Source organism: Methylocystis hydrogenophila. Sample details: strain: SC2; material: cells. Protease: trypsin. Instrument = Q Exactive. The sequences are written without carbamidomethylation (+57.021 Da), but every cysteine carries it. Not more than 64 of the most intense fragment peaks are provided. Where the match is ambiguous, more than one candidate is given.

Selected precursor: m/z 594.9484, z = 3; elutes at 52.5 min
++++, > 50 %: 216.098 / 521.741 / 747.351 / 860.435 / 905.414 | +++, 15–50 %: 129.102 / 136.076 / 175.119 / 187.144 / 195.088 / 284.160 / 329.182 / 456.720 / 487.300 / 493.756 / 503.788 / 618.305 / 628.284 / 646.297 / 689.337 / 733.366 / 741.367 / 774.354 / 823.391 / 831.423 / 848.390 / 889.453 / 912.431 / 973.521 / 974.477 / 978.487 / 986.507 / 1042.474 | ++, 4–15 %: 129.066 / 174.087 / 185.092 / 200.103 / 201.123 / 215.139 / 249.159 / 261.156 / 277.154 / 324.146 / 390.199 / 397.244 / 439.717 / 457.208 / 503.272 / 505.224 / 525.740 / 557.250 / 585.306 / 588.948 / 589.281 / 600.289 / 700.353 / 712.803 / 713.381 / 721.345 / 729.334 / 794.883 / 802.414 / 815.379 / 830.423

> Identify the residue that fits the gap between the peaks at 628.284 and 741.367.
Gap 113.083: leucine or isoleucine (L/I), residue mass 113.084.

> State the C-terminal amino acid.
It is arginine (R).

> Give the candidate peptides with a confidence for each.
HGFSAGALHGDMDQLAR
How sure: very strong, 99%

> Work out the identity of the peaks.
- internal SAG, 216.10
- y8, 905.41
- y9^2+, 521.74
- b8, 741.37
- b2, 195.09
- b7, 628.28
- y9, 1042.47
- y16^2+, 823.39
- y1, 175.12
- y6, 733.37
- y4, 487.30
- y7, 848.39
- p-H2O^3+ 13C, 589.28
- y15^2+, 794.88
- y14^2+, 721.35
- b9^2+, 439.72
- b6, 557.25
- a7, 600.29
- p-H2O^3+, 588.95
- b11^2+, 525.74
- b3-H2O, 324.15
- internal AGA, 200.10
- b14^2+, 712.80